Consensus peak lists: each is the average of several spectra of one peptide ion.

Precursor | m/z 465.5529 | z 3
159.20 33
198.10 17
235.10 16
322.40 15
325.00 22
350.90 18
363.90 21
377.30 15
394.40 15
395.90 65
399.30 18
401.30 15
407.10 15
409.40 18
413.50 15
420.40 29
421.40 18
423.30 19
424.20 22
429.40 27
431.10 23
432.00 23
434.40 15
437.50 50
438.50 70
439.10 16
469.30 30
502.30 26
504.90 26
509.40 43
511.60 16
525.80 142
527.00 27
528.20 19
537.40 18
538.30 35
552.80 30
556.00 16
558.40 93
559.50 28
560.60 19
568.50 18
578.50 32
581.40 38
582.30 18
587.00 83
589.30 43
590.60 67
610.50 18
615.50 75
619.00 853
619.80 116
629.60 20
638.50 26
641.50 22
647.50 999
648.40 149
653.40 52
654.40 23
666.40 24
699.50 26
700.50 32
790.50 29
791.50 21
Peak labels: 538.30 y4, 653.40 y5, 790.50 y6, 395.90 y6 2+, 469.30 y7 2+, 525.80 y8 2+, 590.60 y9 2+, 619.00 y10 2+, 647.50 y11 2+, 159.20 b2, 429.40 b8 2+, 654.40 y5 M+1
Proposed peptides:
1) TGGEIFHDMM(+15.99)LK 75%
2) TGGEIFHDM(+15.99)MLK 25%
Too few site-determining ions to place the modification firmly.
From protein: Acetolactate synthase, mitochondrial (ilv1, P36620)
Location: 88-99
Species: Schizosaccharomyces pombe

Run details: Biological source: Schizosaccharomyces pombe. Fragmentation by CID. MS2 resolution: low (0.5 m/z tolerance).